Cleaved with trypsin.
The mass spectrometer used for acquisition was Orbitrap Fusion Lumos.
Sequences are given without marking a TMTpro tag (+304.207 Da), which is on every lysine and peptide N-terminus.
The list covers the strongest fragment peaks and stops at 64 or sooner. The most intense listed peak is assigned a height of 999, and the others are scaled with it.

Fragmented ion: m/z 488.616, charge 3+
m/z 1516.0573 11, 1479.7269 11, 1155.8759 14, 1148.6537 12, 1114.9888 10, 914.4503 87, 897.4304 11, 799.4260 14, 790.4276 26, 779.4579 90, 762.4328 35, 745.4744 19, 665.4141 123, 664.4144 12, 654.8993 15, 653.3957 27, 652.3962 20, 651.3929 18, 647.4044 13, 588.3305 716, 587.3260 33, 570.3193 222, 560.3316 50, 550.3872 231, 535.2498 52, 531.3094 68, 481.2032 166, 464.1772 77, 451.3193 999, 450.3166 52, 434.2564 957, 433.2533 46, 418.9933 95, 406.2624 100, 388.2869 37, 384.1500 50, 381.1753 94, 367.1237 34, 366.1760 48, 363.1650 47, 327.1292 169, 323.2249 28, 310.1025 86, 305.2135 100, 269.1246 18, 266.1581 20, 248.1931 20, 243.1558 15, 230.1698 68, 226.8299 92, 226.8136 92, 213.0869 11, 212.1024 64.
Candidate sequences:
1) EPGPNDVK (almost certain, 99%)
Modifications: only the fixed ones
Molecular formula: C52[13C]14H108N12[15N]4O20
Theoretical neutral mass: 1462.8277 Da
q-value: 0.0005
Measured neutral mass: 1462.826 Da
Explained peaks:
m/z 1516.0573 11 = none, 1479.7269 11 = none, 1155.8759 14 = none, 1148.6537 12 = none, 1114.9888 10 = none, 914.4503 87 = b6, 897.4304 11 = b6-NH3, 799.4260 14 = b5, 790.4276 26 = none, 779.4579 90 = y4, 762.4328 35 = y4-NH3, 745.4744 19 = none, 665.4141 123 = y3, 664.4144 12 = none, 654.8993 15 = none, 653.3957 27 = none, 652.3962 20 = none, 651.3929 18 = none, 647.4044 13 = y3-H2O, 588.3305 716 = b3, 587.3260 33 = none, 570.3193 222 = b3-H2O, 560.3316 50 = a3, 550.3872 231 = y2, 535.2498 52 = none, 531.3094 68 = b2, 481.2032 166 = int PGPND, 464.1772 77 = none, 451.3193 999 = y1, 450.3166 52 = none, 434.2564 957 = b1, 433.2533 46 = none, 418.9933 95 = none, 406.2624 100 = a1, 388.2869 37 = none, 384.1500 50 = int GPND, 381.1753 94 = none, 367.1237 34 = none, 366.1760 48 = int PGPN, 363.1650 47 = none, 327.1292 169 = int PND, 323.2249 28 = none, 310.1025 86 = none, 305.2135 100 = intact tag, 269.1246 18 = int GPN, 266.1581 20 = none, 248.1931 20 = none, 243.1558 15 = none, 230.1698 68 = none, 226.8299 92 = none, 226.8136 92 = none, 213.0869 11 = none, 212.1024 64 = int PN.